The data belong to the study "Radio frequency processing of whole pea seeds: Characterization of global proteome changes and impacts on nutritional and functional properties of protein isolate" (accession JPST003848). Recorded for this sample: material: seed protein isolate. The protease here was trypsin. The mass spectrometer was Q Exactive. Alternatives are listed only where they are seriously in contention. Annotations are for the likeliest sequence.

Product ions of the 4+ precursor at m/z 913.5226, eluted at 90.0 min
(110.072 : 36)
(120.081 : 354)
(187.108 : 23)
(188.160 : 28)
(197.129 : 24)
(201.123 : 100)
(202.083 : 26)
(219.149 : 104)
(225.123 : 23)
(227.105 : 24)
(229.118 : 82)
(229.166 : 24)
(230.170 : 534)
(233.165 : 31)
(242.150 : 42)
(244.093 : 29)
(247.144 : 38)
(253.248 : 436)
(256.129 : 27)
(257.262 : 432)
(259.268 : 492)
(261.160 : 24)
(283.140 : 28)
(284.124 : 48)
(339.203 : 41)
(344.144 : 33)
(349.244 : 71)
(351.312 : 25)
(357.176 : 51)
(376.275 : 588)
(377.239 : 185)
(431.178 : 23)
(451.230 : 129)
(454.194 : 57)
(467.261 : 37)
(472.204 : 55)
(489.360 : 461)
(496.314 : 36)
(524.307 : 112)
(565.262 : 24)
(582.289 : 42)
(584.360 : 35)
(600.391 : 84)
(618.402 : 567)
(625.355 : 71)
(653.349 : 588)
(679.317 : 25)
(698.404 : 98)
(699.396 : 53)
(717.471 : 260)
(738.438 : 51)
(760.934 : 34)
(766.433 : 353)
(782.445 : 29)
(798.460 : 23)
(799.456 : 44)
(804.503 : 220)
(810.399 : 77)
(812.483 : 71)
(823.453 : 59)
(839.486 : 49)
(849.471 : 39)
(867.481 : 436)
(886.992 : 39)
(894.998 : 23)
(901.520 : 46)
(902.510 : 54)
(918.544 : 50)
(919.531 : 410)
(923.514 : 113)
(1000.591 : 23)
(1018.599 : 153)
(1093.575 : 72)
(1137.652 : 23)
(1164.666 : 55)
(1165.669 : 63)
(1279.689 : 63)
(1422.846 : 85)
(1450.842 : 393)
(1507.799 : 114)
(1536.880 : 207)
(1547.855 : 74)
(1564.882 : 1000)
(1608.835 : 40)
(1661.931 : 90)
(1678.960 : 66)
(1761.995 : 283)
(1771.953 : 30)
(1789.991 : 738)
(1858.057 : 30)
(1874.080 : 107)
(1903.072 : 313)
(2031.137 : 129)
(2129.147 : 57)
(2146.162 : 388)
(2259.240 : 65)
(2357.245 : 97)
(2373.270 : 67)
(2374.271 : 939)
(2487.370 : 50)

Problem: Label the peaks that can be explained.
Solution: 376.28 y1+, 489.36 y2+, 618.40 y3+, 717.47 y4+, 804.50 y5+, 918.54 y6+, 377.24 b1+, 524.31 b2+, 653.35 b3+, 766.43 b4+, 867.48 b5+, 1093.58 b7+, 1450.84 b8+, 1564.88 b9+, 1661.93 b10+, 1789.99 b11+, 1903.07 b12+, 2031.14 b13+, 2146.16 b14+, 2259.24 b15+, 2374.27 b16+, 2487.37 b17+, 600.39 y3-H2O+, 901.52 y6-NH3+, 1000.59 y7-NH3+, 849.47 b5-H2O+, 1547.86 b9-NH3+, 886.99 b11-NH3++, 2129.15 b14-NH3+, 2357.25 b16-NH3+, 349.24 a1+, 496.31 a2+, 625.36 a3+, 738.44 a4+, 839.49 a5+, 1422.85 a8+, 1536.88 a9+, 1762.00 a11+, 187.11 internal SV, 201.12 internal DL-CO, 202.08 internal NS, 219.15 internal FV-CO, 227.11 internal PE, 229.12 internal DL, 233.17 internal IF-CO, 242.15 internal QL, 244.09 internal QD, 247.14 internal FV, 261.16 internal IF, 339.20 internal PQL, 344.14 internal DLD, 357.18 internal LQD, 467.26 internal PQLQ, 472.20 internal QDLD, 582.29 internal PQLQD, 584.36 internal PEK(+229.16), 698.40 internal PEK(+229.16)N, 923.51 internal PEK(+229.16)NPQ, 120.08 imm F, 230.17 tag ion

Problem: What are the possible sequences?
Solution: (+229.16)-FFEITPEK(+229.16)NPQLQDLDIFVNSVEIK(+229.16)
ID confidence: strong
Not ruled out: none

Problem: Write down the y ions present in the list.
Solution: y1, y2, y3, y4, y5 and y6.

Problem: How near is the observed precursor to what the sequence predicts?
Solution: From the calculated m/z, 913.5127, an error of +10.9 ppm follows.

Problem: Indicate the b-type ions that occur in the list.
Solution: b1, b2, b3, b4, b5, b7, b8, b9, b10, b11, b12, b13, b14, b15, b16 and b17.